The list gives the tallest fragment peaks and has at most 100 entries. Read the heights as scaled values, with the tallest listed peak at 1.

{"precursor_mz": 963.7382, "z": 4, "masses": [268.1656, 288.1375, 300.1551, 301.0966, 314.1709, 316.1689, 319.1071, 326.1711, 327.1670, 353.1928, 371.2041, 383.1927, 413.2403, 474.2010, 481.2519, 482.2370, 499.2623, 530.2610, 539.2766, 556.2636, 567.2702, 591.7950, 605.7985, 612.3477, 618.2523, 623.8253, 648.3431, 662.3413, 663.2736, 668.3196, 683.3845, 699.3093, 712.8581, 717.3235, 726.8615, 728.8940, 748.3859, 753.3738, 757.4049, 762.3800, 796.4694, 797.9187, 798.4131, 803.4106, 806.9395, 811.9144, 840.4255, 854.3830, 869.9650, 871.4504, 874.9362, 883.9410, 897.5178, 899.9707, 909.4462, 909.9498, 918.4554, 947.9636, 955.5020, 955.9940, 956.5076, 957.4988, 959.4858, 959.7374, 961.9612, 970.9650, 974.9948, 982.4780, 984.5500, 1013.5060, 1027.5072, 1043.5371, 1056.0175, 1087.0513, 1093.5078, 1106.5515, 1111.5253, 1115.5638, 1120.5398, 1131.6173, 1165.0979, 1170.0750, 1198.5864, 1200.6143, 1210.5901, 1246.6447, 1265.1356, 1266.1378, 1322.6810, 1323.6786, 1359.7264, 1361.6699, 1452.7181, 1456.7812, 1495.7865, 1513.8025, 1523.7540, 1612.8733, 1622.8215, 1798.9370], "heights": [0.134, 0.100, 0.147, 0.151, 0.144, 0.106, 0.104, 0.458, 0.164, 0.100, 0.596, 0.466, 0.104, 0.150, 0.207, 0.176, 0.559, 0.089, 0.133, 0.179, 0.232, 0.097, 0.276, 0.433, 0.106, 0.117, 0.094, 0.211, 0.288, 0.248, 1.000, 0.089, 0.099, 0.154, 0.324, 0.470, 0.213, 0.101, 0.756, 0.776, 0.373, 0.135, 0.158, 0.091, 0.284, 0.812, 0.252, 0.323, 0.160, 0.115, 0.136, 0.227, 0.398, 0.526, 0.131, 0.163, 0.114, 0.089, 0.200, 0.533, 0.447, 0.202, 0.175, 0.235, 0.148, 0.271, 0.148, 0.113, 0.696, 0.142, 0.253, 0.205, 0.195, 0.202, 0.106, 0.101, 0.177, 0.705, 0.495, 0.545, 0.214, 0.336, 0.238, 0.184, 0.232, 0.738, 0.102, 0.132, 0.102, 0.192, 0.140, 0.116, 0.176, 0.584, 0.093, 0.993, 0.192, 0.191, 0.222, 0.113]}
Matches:
* MAINHTGEKEVLEAVGSC[Propionamide]LGEVGPIDFSTIAIQHSK	90%
Formula: C167H271N45O55S2 | Calculated mass: 3850.9234 Da | Mass error: +0.1 ppm | Share of listed intensity explained: 85% | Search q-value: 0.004 | Organism: Homo sapiens
Assigned peaks: 268.1656: GPI internal, 288.1375: C[Propionamide]L internal, 300.1551: EAV internal, 301.0966: GSC[Propionamide]-H2O internal, 314.1709: LEA internal, 316.1689: b3, 319.1071: GSC[Propionamide] internal, 326.1711: PID internal, 353.1928: y3-H2O, 371.2041: y3, 383.1927: EVGP internal, 413.2403: VLEA internal, 474.2010: C[Propionamide]LGE internal, 481.2519: y4-H2O, 482.2370: y4-NH3, 499.2623: y4, 539.2766: a5, 556.2636: b10²⁺, 567.2702: b5, 605.7985: b11²⁺, 612.3477: y5, 623.8253: y11²⁺, 662.3413: b12²⁺, 668.3196: b6, 683.3845: y6, 726.8615: b13²⁺, 728.8940: y13²⁺, 753.3738: b14-H2O²⁺, 757.4049: y14²⁺, 762.3800: b14²⁺, 796.4694: y7, 806.9395: y15²⁺, 811.9144: b15²⁺, 840.4255: b16²⁺, 854.3830: b8, 874.9362: b17-H2O²⁺, 883.9410: b17²⁺, 897.5178: y8, 899.9707: y17²⁺, 956.5076: y18²⁺, 957.4988: y27³⁺, 959.4858: parent-NH3⁴⁺, 959.7374: parent-NH3⁴⁺ iso1, 961.9612: b18-H2O²⁺, 970.9650: b18²⁺, 982.4780: b9, 984.5500: y9, 1027.5072: b19²⁺, 1043.5371: y19²⁺, 1056.0175: b20²⁺, 1087.0513: y20²⁺, 1093.5078: b10-H2O, 1106.5515: y21-H2O²⁺, 1111.5253: b10, 1115.5638: y21²⁺, 1120.5398: b21²⁺, 1131.6173: y10, 1165.0979: y22²⁺, 1170.0750: b22²⁺, 1198.5864: b23²⁺, 1200.6143: y23²⁺, 1210.5901: b11, 1246.6447: y11, 1265.1356: y24²⁺, 1323.6786: b12, 1359.7264: y12, 1452.7181: b13, 1456.7812: y13, 1495.7865: y14-H2O, 1513.8025: y14, 1523.7540: b14, 1612.8733: y15, 1622.8215: b15, 1798.9370: y17

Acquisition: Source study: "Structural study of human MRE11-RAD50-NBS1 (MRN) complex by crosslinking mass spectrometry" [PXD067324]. Organism: Homo sapiens. MRN (Expi293F) with 80 bp dsDNA, ATP and ATM crosslinked with BS3, SDS-PAGE, in-gel trypsin digestion, C18 StageTips; EASY-nLC 1200 55 cm C18 column, Orbitrap Exploris 480 DDA top10, stepped HCD; xiSEARCH crosslink search. Sample details: material: purified recombinant MRN complex with ATM and DNA; strain: Expi293F (expression host); treatment: BS3 crosslinking with 80 bp dsDNA, ATP and ATM; extract: in-gel trypsin digest. Proteins were digested with trypsin. The spectra were recorded on Orbitrap Exploris 480. Fragment peaks have been charge-reduced to 1+ wherever their charge could be determined.